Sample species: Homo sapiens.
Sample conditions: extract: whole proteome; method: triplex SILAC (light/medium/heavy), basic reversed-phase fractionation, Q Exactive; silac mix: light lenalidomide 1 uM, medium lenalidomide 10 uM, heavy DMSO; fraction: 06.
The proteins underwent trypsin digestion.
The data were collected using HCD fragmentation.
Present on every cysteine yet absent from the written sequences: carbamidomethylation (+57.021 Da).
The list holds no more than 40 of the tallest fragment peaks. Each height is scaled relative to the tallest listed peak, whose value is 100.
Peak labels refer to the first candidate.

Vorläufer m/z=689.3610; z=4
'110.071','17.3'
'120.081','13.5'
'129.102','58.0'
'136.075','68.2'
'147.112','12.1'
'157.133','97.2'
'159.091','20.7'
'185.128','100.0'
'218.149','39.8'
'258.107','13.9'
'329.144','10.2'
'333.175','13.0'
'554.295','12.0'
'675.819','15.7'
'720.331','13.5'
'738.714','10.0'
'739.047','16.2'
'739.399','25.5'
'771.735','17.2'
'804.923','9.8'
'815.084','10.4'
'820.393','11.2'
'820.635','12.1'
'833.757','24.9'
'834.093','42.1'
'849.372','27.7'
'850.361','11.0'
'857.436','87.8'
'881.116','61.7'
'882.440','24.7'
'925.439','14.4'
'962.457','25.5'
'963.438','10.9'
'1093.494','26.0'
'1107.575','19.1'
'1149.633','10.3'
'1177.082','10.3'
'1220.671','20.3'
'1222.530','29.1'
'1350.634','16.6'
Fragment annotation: y(1) +K 147.112, y(2) +A 218.149, y(3) +D 333.175, y(6) +NCL 720.331, y(7) +E 849.372, y(8) +I 962.457, y(9) +M 1093.494, y(10) +E 1222.530, y(11) +K 1350.634, y(11) 2+ 675.819, y(19) 2+ 1107.575, y(19) 3+ 738.714, y(20) 3+ +V 771.735, y(22) 3+ +GE 833.757, y(23) 3+ +A 857.436, y(24) 3+ +A 881.116, b(2) +IA 185.128, b(12) 1220.671, y(1)-H2O 129.102, a(2) 157.133, internal-AGE 258.107, internal-AAGE 329.144, y(19) 3+ iso1 739.047, y(22) 3+ iso1 834.093
Proposed peptide: IAAGEVIQRPANAIKEMIENCLDAK
Confidence: confident, 99%
Not ruled out: nothing close
Elemental formula: C117H200N34O38S2 | Explained intensity: 74% | Source protein: DNA mismatch repair protein Mlh1 (MLH1, P40692) | Protein positions: 19-43 | Species: Homo sapiens | Measured neutral mass: 2753.415 Da | Order not fixed by the main ion series: G4-E5, I7-N12, A13-I14, N20-L22